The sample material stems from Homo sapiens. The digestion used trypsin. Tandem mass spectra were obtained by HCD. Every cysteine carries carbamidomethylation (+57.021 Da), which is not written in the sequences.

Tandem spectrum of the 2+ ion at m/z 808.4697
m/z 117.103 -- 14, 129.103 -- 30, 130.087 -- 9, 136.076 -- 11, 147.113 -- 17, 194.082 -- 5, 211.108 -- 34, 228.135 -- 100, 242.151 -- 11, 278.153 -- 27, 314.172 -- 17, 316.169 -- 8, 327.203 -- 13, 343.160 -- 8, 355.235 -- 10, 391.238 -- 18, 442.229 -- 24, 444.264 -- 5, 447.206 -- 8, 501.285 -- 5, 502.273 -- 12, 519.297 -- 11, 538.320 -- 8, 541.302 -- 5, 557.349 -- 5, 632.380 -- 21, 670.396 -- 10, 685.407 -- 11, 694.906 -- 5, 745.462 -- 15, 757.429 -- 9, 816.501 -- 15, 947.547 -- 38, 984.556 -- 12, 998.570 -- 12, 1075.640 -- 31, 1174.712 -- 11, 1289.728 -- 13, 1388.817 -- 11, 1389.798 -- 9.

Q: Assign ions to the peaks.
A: 147.113 y1 +K; 278.153 y2 +M; 391.238 y3 +I; 519.297 y4 +Q; 632.380 y5 +L; 745.462 y6 +I; 816.501 y7 +A; 947.547 y8 +M; 1075.640 y9 +K; 538.320 y9^2; 1174.712 y10 +V; 1289.728 y11 +D; 1388.817 y12 +V; 694.906 y12^2; 228.135 b2 +VQ; 327.203 b3 +V; 442.229 b4 +D; 541.302 b5 +V; 984.556 b9; 129.103 y1-18; 130.087 y1-17; 501.285 y4-18; 502.273 y4-17; 211.108 b2-17; 242.151 internal LQ; 314.172 internal VDV; 316.169 internal MAI; 343.160 internal QVD; 355.235 internal ILQ; 444.264 internal KMAI

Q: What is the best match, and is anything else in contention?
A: VQVDVKMAILQIMK
Confidence: 0.99

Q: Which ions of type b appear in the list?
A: b2, b3, b4, b5 and b9.

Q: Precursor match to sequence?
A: Using the theoretical m/z of 808.4673, one obtains an error of +2.9 ppm.

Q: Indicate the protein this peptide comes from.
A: Transcription intermediary factor 1-beta (TRIM28, Q13263), residues 291 to 304.

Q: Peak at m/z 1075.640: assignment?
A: The ion at m/z 1075.640 is y9, corresponding to the last 9 residues (KMAILQIMK), charge 1+.